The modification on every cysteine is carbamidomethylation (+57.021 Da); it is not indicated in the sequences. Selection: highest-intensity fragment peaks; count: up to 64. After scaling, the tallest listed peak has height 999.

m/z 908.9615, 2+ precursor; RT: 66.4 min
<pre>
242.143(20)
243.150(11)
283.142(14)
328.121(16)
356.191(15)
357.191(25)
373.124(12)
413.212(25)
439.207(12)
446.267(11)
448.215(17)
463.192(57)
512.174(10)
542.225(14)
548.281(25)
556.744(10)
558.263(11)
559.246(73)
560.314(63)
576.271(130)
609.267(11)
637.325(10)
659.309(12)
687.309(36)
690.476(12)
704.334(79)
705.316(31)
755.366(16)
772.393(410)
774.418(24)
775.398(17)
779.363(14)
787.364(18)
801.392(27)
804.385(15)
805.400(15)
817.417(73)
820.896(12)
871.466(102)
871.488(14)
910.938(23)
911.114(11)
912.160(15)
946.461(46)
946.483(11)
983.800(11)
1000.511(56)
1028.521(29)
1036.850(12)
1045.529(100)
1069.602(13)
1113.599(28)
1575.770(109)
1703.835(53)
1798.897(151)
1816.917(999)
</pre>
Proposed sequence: IQNGYQIEVPDNWLK (confident, 99%)
Modifications: none
Calculated mass: 1815.9155 Da
Matched intensity: 79%
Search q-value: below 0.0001
Precursor neutral mass: 1815.908 Da
Explained peaks: 560.314 = y4; 772.393 = y6; 871.466 = y7; 1000.511 = y8; 1113.599 = y9; 1575.770 = y13; 1703.835 = y14; 356.191 = b3; 413.212 = b4; 576.271 = b5; 704.334 = b6; 817.417 = b7; 946.461 = b8; 1045.529 = b9; 755.366 = y6-NH3; 558.263 = b5-H2O; 559.246 = b5-NH3; 687.309 = b6-NH3; 548.281 = a5; 1816.917 = precursor; 463.192 = internal QNGY

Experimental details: Protease used: trypsin.